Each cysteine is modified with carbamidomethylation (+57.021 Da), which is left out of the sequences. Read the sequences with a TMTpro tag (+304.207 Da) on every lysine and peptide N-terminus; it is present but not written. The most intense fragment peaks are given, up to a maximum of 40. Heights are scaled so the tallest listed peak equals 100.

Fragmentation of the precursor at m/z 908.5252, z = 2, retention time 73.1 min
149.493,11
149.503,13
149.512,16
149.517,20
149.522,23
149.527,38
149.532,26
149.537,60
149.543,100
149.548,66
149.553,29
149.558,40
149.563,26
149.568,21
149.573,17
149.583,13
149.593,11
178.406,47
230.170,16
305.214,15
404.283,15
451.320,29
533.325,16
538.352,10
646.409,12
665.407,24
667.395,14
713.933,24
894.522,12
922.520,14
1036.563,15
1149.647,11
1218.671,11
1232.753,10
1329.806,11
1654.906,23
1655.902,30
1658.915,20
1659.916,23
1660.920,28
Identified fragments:
y1 451.320
b2 533.325
b1 404.283
b6 1036.563
tag ion 305.214
b5 922.520
y3 667.395
b3 646.409
y5 894.522
b7 1149.647
b8-H2O 1218.671
Peptide call: VELFENLSEK (99%)
Modifications: only the fixed ones | Molecular formula: C70[13C]14H136N14[15N]4O25 | Calculated monoisotopic mass: 1815.0275 Da | Precursor mass error: +4.6 ppm | Intensity explained: 17% | Bonds covered: 7 of 9 | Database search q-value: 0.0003 | Taxon: Homo sapiens | Measured neutral mass: 1815.036 Da

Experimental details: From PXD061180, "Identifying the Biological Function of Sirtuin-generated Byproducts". Sample origin: Homo sapiens. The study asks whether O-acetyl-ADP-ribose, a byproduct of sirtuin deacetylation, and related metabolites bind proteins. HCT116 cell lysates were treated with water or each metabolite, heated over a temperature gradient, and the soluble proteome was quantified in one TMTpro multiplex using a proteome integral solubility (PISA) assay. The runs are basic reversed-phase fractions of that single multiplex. Recorded for this sample: strain: HCT116; material: cell lysate; extract: soluble fraction after 48-58 °C heat gradient; multiplexed treatments: water control, O-acetyl-ADP-ribose, ADP-ribose, nicotinamide, NAD, AMP (1 mM each). Enzyme: trypsin. Run on Orbitrap Fusion Lumos, fragmented with HCD.